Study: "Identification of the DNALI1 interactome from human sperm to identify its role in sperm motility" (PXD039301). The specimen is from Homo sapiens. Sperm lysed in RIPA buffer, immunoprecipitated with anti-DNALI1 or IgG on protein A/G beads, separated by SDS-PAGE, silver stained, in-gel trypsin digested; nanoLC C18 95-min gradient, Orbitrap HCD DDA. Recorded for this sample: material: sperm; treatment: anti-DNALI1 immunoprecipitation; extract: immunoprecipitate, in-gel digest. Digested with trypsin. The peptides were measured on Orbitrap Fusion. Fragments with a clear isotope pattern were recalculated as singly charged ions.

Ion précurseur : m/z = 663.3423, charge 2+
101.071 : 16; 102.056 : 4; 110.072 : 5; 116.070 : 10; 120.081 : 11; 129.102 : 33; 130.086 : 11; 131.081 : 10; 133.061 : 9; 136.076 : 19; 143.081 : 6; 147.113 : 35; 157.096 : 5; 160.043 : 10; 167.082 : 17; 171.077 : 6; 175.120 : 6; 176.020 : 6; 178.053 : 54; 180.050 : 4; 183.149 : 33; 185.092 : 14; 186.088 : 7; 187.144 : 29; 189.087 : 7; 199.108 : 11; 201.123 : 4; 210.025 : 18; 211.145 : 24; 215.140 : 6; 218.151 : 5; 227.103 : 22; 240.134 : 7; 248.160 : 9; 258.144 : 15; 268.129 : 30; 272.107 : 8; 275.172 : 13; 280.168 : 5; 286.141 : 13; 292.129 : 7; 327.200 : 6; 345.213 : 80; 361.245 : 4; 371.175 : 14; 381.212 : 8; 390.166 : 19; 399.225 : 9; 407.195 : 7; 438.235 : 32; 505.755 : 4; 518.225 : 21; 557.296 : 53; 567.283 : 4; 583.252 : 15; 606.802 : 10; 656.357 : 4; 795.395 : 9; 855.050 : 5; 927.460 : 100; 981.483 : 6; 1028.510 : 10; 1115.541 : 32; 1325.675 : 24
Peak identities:
147.113 → y1
248.160 → y2
345.213 → y3
557.296 → y5
656.357 → y6
927.460 → y8
1028.510 → y9
1115.541 → y10
606.802 → y11++
211.145 → b2
399.225 → b4
981.483 → b9
129.102 → y1-H2O
130.086 → y1-NH3
327.200 → y3-H2O
407.195 → y7-NH3++
505.755 → y9-H2O++
280.168 → b3-H2O
381.212 → b4-H2O
183.149 → a2
1325.675 → prec
157.096 → internal PS-CO
167.082 → internal PS-H2O
171.077 → internal ST-H2O
185.092 → internal PS
189.087 → internal ST
199.108 → internal TP
268.129 → internal PST-H2O
272.107 → internal PC(+71.04)
286.141 → internal PST
371.175 → internal PC(+71.04)V
583.252 → internal PC(+71.04)VPD
Likeliest peptide: LPSTPC(+71.04)VPDPTK
Confidence: more likely than not, 75%
Other contenders: other, less likely, 25%